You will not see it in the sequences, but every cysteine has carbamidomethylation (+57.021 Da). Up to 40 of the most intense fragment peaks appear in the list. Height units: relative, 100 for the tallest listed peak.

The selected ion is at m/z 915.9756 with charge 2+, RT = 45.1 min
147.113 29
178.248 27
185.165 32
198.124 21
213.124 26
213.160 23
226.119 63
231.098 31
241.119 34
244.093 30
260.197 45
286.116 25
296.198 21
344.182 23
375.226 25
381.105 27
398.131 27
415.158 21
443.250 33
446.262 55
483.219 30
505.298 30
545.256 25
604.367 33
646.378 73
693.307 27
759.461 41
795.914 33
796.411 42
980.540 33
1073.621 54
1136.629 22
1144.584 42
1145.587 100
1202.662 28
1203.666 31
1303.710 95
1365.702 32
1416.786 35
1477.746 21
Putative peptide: GNNELTETNVISIADLK (99%)
Mods: none
Chemical formula: C77H131N21O30
Explained intensity: 42%
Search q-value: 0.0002
Neutral mass: 1829.937 Da
Cleavage: one end was not made by the enzyme
Identified fragments:
147.113 29 y1
178.248 27 ?
185.165 32 ?
198.124 21 ?
213.124 26 ?
213.160 23 ?
226.119 63 ?
231.098 31 ?
241.119 34 ?
244.093 30 ?
260.197 45 y2
286.116 25 b3
296.198 21 ?
344.182 23 internal ELT
375.226 25 y3
381.105 27 ?
398.131 27 b4-NH3
415.158 21 b4
443.250 33 ?
446.262 55 y4
483.219 30 ?
505.298 30 ?
545.256 25 ?
604.367 33 ?
646.378 73 y6
693.307 27 ?
759.461 41 y7
795.914 33 ?
796.411 42 ?
980.540 33 ?
1073.621 54 y10
1136.629 22 ?
1144.584 42 ?
1145.587 100 ?
1202.662 28 y11
1203.666 31 y11 isotope
1303.710 95 y12
1365.702 32 ?
1416.786 35 y13
1477.746 21 ?

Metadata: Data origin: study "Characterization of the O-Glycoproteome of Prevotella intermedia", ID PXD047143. Material from Prevotella intermedia ATCC 25611 = DSM 20706 was analysed. Sample conditions: strain: ATCC 25611. Digestion: trypsin. The mass spectrometer was Orbitrap Fusion Lumos.